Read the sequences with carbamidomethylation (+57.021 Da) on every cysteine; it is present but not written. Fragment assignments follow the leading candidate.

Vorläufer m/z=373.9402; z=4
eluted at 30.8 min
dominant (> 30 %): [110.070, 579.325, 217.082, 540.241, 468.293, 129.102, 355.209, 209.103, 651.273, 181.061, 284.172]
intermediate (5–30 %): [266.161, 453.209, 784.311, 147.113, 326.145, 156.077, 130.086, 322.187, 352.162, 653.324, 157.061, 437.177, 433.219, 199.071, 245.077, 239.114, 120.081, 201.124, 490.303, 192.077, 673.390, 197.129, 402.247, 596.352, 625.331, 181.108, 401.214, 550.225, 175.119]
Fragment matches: immonium H 110.070; y1-H2O 129.102; y1-NH3 130.086; y1 147.113; AH-CO internal 181.108; AH internal 209.103; a2 217.082; TH internal 239.114; b2 245.077; y2-H2O 266.161; y2 284.172; LAH internal 322.187; STH internal 326.145; HVD internal 352.162; y3 355.209; THVD internal 453.209; y4 468.293; y5-NH3 579.325; y5 596.352; b6-H2O 651.273; b7 784.311
Match: DESTHVDLQLAHK
Reliability: very strong, 99%
Formula: C63H101N19O23
Monoisotopic mass: 1491.7318 Da
Precursor error: -0.1 ppm
Share of listed intensity explained: 71%
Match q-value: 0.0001
From protein: Annexin (G4VI62)
Species: Schistosoma mansoni
Precursor neutral mass: 1491.732 Da
Stretches of unproven order: D1-E2, S3-D7

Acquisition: Sample organism: Schistosoma mansoni. The digesting enzyme was trypsin.